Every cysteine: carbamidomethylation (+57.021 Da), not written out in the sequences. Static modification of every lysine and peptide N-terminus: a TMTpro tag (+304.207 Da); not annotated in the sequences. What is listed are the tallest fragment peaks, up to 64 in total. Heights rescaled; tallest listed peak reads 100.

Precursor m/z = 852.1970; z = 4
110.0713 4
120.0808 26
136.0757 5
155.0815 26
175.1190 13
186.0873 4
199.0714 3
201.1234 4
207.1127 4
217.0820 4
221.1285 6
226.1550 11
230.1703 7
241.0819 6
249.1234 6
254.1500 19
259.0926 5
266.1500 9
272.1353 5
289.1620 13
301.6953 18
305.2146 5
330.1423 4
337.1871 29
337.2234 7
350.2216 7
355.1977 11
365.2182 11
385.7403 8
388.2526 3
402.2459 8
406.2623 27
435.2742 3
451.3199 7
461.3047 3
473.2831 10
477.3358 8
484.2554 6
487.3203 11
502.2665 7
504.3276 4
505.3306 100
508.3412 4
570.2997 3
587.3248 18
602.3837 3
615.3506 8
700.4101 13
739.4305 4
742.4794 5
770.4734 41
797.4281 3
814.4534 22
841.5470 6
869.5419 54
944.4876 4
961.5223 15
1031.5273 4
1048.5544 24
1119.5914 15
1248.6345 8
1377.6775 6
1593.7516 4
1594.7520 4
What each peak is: F immonium (120.08), PG internal (155.08), y(1) (175.12), GQ internal (186.09), SE-H2O internal (199.07), VT internal (201.12), SE internal (217.08), TF-CO internal (221.13), EE-H2O internal (241.08), TF internal (249.12), VPG internal (254.15), EE internal (259.09), PPA internal (266.15), y(2)-NH3 (272.14), y(2) (289.16), intact tag (305.21), SGGQ internal (330.14), PGVT internal (355.20), VPPA internal (365.22), y(3) (402.25), b(1) (406.26), y(4) (473.28), a(2) (477.34), b(2)-H2O (487.32), PGVTF internal (502.27), b(2) (505.33), y(5)-NH3 (570.30), y(5) (587.32), b(3) (602.38), PGVTFL internal (615.35), y(6) (700.41), a(5) (742.48), b(5) (770.47), y(7)-NH3 (797.43), y(7) (814.45), a(6) (841.55), b(6) (869.54), y(8)-NH3 (944.49), y(8) (961.52), y(9)-NH3 (1031.53), y(9) (1048.55), y(10) (1119.59), y(11) (1248.63), y(12) (1377.68), y(14) (1593.75), y(14) iso1 (1594.75)
Best candidate: TVPPAVPGVTFLSGGQSEEEASFNLNAINR (confident, 99%)
Modifications: only the fixed ones
Chemical formula: C144[13C]7H238N38[15N]2O49
Share of listed intensity explained: 82%
Cleavages seen: 18 of 29
Source protein: Fructose-bisphosphate aldolase C (ALDOC, P09972)
Protein positions: 260-289
Species: Homo sapiens
Observed mass: 3404.759 Da
Residues the ladder does not order: P4-A5, P7-Q16, S17-E18

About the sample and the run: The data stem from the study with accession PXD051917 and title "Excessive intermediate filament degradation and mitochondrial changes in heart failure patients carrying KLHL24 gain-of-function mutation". Species sampled: Homo sapiens. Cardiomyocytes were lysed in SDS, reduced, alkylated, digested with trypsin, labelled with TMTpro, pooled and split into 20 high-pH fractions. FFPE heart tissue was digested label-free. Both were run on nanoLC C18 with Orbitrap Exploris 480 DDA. enzyme=trypsin. Fragmentation was carried out by HCD, with Orbitrap Exploris 480 as the instrument.